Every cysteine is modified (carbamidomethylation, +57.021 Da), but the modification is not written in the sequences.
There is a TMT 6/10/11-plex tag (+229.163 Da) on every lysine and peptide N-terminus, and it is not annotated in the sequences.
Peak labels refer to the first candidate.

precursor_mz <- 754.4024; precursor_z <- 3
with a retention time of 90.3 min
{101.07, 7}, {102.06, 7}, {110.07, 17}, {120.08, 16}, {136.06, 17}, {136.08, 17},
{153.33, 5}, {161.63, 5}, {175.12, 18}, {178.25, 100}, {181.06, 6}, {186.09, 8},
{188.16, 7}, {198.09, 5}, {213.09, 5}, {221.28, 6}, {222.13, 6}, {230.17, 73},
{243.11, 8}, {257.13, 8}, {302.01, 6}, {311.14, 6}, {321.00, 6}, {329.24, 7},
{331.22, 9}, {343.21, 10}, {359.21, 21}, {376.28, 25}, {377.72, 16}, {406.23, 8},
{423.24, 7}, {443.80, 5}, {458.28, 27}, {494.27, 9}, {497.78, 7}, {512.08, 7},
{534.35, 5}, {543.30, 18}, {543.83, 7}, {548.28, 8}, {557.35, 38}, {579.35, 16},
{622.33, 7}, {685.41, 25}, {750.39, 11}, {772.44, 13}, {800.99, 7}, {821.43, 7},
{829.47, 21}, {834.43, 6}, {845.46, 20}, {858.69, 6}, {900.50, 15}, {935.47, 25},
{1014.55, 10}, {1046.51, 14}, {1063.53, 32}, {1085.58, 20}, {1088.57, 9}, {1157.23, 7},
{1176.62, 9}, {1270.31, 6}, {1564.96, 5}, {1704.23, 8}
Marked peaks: 175.12 is y1 | 423.24 is y3 | 494.27 is y4 | 622.33 is y5 | 750.39 is y6 | 821.43 is y7 | 935.47 is y8 | 1063.53 is y9 | 1176.62 is y10 | 359.21 is b1 | 458.28 is b2 | 557.35 is b3 | 685.41 is b4 | 772.44 is b5 | 829.47 is b6 | 900.50 is b7 | 1014.55 is b8 | 1085.58 is b9 | 1046.51 is y9-NH3 | 331.22 is a1 | 243.11 is int(GAN) | 257.13 is int(ANA) | 101.07 is imm Q | 102.06 is imm E | 120.08 is imm F | 230.17 is intact tag
Best candidate: EVVQSGANAIQNAQQAFTR
P(correct): 99%
Alternative assignments: none in contention
Precursor mass error: +4.0 ppm
Protein match: Methyl-accepting chemotaxis sensory transducer (Dhaf_4362, B8FVG5)
Protein positions: 339-357
Taxon: Desulfitobacterium hafniense
Observed mass: 2260.185 Da
Order taken from the database: F17-T18

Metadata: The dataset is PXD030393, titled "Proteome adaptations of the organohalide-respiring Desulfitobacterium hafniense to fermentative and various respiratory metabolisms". The sample material stems from Desulfitobacterium hafniense DCB-2. Conditions of this sample: strain: DCB-2; material: cells; extract: OFF-Gel peptide fraction; fraction: 02. Proteolysis was carried out with trypsin. MS instrument: Orbitrap Fusion Lumos | fragmentation: HCD.